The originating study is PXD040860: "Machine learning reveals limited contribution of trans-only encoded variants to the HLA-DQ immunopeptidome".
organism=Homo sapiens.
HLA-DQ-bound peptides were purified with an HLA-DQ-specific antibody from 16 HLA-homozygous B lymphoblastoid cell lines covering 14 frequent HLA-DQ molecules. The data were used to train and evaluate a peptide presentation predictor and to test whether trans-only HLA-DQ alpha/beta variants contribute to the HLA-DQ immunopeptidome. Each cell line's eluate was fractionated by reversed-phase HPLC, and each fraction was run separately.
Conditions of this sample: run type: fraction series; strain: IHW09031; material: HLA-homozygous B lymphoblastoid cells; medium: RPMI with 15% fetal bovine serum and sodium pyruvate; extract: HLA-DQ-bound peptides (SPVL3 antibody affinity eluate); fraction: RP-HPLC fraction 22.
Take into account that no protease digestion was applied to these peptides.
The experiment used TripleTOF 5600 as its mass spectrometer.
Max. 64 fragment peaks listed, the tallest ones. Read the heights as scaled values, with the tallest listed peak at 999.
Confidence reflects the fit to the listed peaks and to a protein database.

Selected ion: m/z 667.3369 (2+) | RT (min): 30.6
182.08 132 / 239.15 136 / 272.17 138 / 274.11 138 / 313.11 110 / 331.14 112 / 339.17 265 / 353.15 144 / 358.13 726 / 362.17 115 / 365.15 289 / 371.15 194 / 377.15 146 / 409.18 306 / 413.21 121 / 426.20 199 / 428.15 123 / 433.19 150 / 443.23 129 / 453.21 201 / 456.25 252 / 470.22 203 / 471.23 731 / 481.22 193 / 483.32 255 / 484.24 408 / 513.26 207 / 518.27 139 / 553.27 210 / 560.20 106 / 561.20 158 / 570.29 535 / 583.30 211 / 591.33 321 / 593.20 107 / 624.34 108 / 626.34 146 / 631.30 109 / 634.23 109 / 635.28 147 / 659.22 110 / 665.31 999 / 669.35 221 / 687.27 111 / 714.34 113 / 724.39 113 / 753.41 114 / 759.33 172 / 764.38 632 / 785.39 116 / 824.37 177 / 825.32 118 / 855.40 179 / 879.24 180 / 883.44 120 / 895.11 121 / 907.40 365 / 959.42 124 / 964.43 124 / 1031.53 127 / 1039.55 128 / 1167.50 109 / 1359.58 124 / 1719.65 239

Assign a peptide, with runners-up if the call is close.
  DNQLVVPSEGLY, 99%

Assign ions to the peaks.
y1 (182.08) | int. SEG (274.11) | b3 (358.13) | a4 (443.23) | b4-18 (453.21) | b4 (471.23) | y4 (481.22) | int. PSEGL (484.24) | b5 (570.29) | y6 (665.31) | b6 (669.35) | y7 (764.38)

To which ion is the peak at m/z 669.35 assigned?
The signal at m/z 669.35 is annotated b6: the first 6 residues (DNQLVV), charge 1+.

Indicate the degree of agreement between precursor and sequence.
The error is +2.3 ppm, given a calculated m/z of 667.3353.

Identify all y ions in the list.
y1, y4, y6 and y7.